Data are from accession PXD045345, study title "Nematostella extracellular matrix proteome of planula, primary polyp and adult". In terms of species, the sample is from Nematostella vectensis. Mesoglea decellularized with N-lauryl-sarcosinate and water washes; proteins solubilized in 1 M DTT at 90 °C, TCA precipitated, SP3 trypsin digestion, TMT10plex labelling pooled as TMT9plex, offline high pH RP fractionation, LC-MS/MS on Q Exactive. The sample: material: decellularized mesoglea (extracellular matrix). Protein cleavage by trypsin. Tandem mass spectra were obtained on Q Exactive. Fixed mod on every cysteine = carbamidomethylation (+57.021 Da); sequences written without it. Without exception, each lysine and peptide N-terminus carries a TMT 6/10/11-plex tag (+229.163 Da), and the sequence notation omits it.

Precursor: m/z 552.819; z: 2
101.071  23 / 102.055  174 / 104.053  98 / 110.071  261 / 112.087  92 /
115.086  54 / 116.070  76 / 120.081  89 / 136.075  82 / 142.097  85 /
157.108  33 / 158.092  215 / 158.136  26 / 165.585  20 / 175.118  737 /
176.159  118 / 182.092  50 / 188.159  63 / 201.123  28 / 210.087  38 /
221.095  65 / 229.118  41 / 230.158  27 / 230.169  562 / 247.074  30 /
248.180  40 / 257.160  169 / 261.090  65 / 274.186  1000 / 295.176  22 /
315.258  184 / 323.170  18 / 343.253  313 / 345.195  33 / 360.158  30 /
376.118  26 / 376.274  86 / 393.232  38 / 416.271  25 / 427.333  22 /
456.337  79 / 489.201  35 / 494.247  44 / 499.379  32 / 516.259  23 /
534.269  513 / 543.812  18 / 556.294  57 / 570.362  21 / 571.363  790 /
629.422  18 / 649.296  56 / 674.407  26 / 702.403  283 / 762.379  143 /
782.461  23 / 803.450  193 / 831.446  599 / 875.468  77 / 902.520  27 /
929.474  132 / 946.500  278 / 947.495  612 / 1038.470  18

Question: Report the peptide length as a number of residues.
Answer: 7 amino acid residues.

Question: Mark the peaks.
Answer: 102.055 -> Imm-E; 104.053 -> Imm-M; 112.087 -> Imm-R-NH3; 157.108 -> y1-H2O; 158.092 -> y1-NH3; 175.118 -> y1; 201.123 -> internal ID-CO; 229.118 -> internal ID; 230.169 -> tag ion; 247.074 -> internal DM; 257.160 -> y2-NH3; 261.090 -> internal ME; 274.186 -> y2; 315.258 -> a1; 343.253 -> b1; 360.158 -> internal IDM; 376.118 -> internal DME; 456.337 -> b2; 489.201 -> internal IDME; 516.259 -> y4-H2O; 534.269 -> y4; 543.812 -> p-H2O++; 571.363 -> b3; 649.296 -> y5; 674.407 -> a4; 702.403 -> b4; 762.379 -> y6; 803.450 -> a5; 831.446 -> b5

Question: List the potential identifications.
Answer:
  IIDMEVR (confident)

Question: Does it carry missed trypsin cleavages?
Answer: None were missed.

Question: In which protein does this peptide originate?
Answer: Meckelin (NEMVEDRAFT_v1g120147, A7SJ35), residues 894 to 900.

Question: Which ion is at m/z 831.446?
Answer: m/z: 831.446 | Ion: b5 | Description: the first 5 residues (IIDME), charge 1+

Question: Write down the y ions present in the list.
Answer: y1, y2, y4, y5 and y6.